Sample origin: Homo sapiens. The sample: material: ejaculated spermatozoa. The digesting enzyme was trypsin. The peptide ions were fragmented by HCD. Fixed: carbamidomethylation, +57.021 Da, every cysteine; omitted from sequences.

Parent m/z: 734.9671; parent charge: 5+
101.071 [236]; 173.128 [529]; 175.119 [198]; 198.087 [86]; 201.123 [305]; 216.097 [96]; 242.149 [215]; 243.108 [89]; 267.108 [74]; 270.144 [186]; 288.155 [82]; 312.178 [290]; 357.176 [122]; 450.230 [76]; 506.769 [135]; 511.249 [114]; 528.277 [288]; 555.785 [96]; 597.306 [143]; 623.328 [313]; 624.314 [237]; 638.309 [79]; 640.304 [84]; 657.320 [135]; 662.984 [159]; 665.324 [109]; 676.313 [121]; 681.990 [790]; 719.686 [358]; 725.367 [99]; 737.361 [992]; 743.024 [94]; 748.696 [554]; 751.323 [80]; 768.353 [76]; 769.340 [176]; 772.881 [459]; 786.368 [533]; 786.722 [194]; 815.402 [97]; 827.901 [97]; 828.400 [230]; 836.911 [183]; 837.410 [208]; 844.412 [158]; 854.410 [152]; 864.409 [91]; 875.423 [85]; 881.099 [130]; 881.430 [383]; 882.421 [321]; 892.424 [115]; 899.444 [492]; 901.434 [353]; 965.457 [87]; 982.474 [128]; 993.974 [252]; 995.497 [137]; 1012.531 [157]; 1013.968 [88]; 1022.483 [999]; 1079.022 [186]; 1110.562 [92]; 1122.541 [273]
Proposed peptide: LSNNVEELLQSSLSLGGQEQAPEHKQEQGVEHR
Match probability: 99%
Calculated mass: 3669.7983 Da | Mass error: +0.2 ppm | Explained intensity: 88% | Bond coverage: 25 of 32 | Protein: Acrosin-binding protein (ACRBP, Q8NEB7) | Residues: 172-204 | Precursor neutral mass: 3669.799 Da
Peak labels: y18++ 1022.483, y12++ 737.361, y18+++ 681.990, y20+++ 748.696, b7 786.368, a2 173.128, b8 899.444, y13++ 772.881, b8-H2O 881.430, y19+++ 719.686, y15++ 901.434, b8-NH3 882.421, b2 201.123, y2 312.178, b5 528.277, y20++ 1122.541, y17++ 993.974, y10++ 624.314, immonium Q 101.071, y14-NH3++ 828.400, int. LQ 242.149, y14++ iso1 837.410, y1 175.119, y19++ 1079.022, int. SSL-H2O 270.144, y14++ 836.911, b7-NH3 769.340, y17+++ 662.984, y23+++ 844.412, b9 1012.531, y7 854.410, y5 597.306, b9-NH3 995.497, b6 657.320, y8 982.474, y15-H2O++ 892.424, b5-NH3 511.249, y6 725.367, y22+++ 815.402, y14-H2O++ 827.901, int. QS 216.097, y9++ 555.785, y9 1110.562, int. GGQ 243.108, y18-NH3++ 1013.968, y16++ 965.457, int. QS-H2O 198.087, int. SSL 288.155, b7-H2O 768.353, int. EH 267.108